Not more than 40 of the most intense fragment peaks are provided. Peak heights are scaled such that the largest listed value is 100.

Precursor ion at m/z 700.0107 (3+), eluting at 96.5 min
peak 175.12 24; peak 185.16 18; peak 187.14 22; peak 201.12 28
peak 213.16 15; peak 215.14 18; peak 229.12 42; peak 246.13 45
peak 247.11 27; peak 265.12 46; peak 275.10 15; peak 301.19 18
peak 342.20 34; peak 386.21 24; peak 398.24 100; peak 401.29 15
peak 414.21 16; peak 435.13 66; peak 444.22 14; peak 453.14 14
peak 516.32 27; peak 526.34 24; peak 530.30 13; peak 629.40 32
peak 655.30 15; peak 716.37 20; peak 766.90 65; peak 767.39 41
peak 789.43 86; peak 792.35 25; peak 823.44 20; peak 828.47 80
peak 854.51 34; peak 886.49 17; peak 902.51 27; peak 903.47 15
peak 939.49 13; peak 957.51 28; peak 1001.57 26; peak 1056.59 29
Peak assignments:
y3 301.19
y4 398.24
y5 526.34
y8 854.51
y9 1001.57
y13++ 716.37
y14++ 766.90
y15++ 823.44
y16++ 903.47
b3 453.14
b2-H2O 275.10
b3-H2O 435.13
a2 265.12
Peptide: EYC[+57.0215]ITSDDLFSLQKPPGK
Confidence: high, 99%
Chemical formula: C93H144N22O31S
Calculated monoisotopic mass: 2097.0089 Da
Precursor error: +0.7 ppm
Bonds covered: 9 of 17
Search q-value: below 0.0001
Organism: Nematostella vectensis
Precursor neutral mass: 2097.010 Da

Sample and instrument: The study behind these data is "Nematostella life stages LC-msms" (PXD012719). Sample: Nematostella vectensis. The sample was digested using trypsin. Measured on Q Exactive (HCD).